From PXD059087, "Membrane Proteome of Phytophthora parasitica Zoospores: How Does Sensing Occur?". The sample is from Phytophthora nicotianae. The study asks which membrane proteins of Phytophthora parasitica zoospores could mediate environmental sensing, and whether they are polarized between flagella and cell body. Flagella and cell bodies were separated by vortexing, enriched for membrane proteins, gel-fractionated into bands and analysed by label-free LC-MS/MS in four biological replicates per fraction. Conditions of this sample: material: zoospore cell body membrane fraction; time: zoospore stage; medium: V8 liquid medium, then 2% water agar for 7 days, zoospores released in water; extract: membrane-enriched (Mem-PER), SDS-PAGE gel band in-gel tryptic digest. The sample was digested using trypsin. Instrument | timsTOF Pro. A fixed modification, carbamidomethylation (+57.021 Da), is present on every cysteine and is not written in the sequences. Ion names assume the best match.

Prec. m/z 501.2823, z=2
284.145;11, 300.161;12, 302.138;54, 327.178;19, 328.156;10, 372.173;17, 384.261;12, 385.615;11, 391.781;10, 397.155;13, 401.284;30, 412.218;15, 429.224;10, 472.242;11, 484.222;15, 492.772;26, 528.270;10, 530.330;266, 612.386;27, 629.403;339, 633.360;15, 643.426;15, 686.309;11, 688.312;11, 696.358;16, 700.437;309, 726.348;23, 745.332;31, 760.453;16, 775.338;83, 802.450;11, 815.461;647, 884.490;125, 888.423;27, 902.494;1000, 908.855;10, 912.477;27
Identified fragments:
302.138,b3
384.261,y3-NH3
401.284,y3
472.242,b5
492.772,p-NH3^2+
530.330,y4
629.403,y5
696.358,b7-H2O
700.437,y6
815.461,y7
884.490,y8-H2O
902.494,y8
Match: VSDAVELLR
Est. probability: 0.99
Calculated monoisotopic mass: 1000.5553 Da | Bond coverage: 6 of 8 | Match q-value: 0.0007 | Observed mass: 1000.550 Da